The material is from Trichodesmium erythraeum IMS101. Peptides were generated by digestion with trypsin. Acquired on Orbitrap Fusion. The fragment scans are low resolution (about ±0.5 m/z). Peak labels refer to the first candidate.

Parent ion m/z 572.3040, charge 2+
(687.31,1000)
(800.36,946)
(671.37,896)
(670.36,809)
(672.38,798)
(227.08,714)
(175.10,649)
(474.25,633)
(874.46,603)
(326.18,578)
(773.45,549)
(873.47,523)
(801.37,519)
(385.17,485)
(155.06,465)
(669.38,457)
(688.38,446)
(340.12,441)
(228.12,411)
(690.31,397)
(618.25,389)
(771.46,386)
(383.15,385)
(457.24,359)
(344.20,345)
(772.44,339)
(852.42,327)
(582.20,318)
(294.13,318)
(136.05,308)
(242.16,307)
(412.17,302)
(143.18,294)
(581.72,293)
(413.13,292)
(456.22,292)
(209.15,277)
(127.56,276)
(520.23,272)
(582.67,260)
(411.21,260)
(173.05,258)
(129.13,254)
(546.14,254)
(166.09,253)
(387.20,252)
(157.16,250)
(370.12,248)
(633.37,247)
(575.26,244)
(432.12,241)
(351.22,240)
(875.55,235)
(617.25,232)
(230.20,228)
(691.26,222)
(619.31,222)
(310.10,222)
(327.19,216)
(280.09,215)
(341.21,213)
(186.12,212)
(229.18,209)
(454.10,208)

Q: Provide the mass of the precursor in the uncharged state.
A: 1142.593 Da [(m/z − 1.00728) × 2].

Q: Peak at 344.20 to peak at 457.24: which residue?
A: Here the gap is 113.04, a match for leucine or isoleucine (L/I) with its residue mass of 113.08.

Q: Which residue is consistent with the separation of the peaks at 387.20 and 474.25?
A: For a gap of 87.05, the match is serine (S), with residue mass 87.03.

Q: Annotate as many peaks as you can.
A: y6 = 687.31 | y7 = 800.36 | b6 = 670.36 | b2-H2O = 227.08 | y1 = 175.10 | y4 = 474.25 | b3-H2O = 326.18 | y7 iso1 = 801.37 | y6 iso1 = 688.38 | b4 = 457.24 | b3 = 344.20 | y4-H2O = 456.22 | y3 = 387.20 | y1-H2O = 157.16 | y3-NH3 = 370.12

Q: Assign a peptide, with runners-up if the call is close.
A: (ac)-TTVLNVSPDR, 0.99

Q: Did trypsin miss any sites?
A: No missed sites.

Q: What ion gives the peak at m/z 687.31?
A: m/z 687.31 is due to y6, that is, the last 6 residues (NVSPDR), charge 1+.

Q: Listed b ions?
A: b3, b4 and b6.

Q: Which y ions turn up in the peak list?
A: y1, y3, y4, y6 and y7.